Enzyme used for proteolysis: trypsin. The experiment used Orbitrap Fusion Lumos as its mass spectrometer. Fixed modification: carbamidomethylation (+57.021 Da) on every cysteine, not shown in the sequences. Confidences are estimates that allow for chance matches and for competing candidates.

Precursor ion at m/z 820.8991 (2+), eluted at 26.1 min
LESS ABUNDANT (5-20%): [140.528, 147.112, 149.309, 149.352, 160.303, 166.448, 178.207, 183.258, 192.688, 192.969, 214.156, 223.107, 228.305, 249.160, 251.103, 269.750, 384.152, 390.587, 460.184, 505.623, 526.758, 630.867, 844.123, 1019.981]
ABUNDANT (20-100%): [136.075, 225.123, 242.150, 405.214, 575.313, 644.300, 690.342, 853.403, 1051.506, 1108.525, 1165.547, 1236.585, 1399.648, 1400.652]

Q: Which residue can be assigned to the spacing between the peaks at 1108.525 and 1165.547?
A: The spacing of 57.022 matches glycine (G), whose residue mass is 57.021.

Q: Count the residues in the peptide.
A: Residue count: 15.

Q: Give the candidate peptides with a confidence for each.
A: IQYAGGPTYDQNSVK (high)

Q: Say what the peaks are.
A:
b2: 242.150
y11: 1165.547
y13+i: 1400.652
y13: 1399.648
y9: 1051.506
Imm-Y: 136.075
b2-17: 225.123
y10: 1108.525
b3: 405.214
y12: 1236.585
y6: 690.342
y7: 853.403
y5: 575.313
a2: 214.156
y1: 147.112

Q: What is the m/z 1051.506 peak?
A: Identity of m/z 1051.506: y9 - the last 9 residues (PTYDQNSVK), charge 1+.

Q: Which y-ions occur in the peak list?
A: y1, y5, y6, y7, y9, y10, y11, y12 and y13.

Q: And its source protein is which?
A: PKD domain containing protein (Fjoh_0603, A5FMD3), residues 124 to 138.

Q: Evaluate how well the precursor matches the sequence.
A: Referenced to the computed m/z of 820.8994, the error is -0.3 ppm.